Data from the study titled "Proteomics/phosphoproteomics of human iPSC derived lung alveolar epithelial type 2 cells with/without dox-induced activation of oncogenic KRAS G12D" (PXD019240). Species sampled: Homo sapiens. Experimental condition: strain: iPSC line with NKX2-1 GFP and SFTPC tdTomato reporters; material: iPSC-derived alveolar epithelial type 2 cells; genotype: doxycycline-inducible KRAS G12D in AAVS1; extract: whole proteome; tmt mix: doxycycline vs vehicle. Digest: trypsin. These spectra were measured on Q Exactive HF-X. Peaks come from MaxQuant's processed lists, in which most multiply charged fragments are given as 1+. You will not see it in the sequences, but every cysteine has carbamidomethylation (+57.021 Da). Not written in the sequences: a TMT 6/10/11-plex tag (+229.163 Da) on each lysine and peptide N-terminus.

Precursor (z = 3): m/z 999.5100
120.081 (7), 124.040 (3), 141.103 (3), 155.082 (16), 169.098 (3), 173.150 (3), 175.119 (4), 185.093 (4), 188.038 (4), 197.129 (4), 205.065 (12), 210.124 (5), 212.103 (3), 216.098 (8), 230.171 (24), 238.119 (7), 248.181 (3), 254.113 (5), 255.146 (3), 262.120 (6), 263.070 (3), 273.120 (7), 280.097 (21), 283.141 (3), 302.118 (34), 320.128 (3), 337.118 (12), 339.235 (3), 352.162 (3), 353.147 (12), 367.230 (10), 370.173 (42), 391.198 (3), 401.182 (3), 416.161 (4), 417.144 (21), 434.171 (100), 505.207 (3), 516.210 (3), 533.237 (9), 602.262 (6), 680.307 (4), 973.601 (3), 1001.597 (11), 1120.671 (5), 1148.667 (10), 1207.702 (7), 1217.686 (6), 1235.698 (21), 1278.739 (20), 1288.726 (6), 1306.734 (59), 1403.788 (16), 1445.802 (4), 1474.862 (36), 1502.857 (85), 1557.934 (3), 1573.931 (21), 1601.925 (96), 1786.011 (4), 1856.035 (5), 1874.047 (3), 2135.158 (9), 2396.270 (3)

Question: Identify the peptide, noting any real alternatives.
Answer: HGGYKFSAPVVPSSFNFGGPAPGM(+15.99)N, probability 0.99

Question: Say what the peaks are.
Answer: 120.08 -> imm. F, 141.10 -> internal-AP-CO, 155.08 -> internal-GP, 169.10 -> internal-AP, 185.09 -> internal-PS, 197.13 -> internal-PV, 205.07 -> internal-GM(+15.99), 212.10 -> internal-GGP, 216.10 -> y(2)-CH4SO, 230.17 -> whole tag, 262.12 -> internal-FN, 263.07 -> y(2)-NH3, 273.12 -> y(3)-CH4SO, 280.10 -> y(2), 283.14 -> internal-GGPA, 302.12 -> internal-PGM(+15.99), 337.12 -> y(3), 339.24 -> a(1), 367.23 -> b(1), 370.17 -> y(4)-CH4SO, 416.16 -> y(4)-H2O, 417.14 -> y(4)-NH3, 434.17 -> y(4), 505.21 -> y(5), 533.24 -> internal-PSSFN, 602.26 -> y(6), 680.31 -> internal-PSSFNF, 973.60 -> a(5), 1001.60 -> b(5), 1120.67 -> a(6), 1148.67 -> b(6), 1207.70 -> a(7), 1217.69 -> b(7)-H2O, 1235.70 -> b(7), 1278.74 -> a(8), 1288.73 -> b(8)-H2O, 1306.73 -> b(8), 1403.79 -> b(9), 1474.86 -> a(10), 1502.86 -> b(10), 1573.93 -> a(11), 1601.93 -> b(11), 1786.01 -> b(13)

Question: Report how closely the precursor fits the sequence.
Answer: Calculation gives m/z 999.5092, hence an error of +0.8 ppm.

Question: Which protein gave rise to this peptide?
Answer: Importin-7 (IPO7, O95373), residues 1014 to 1038.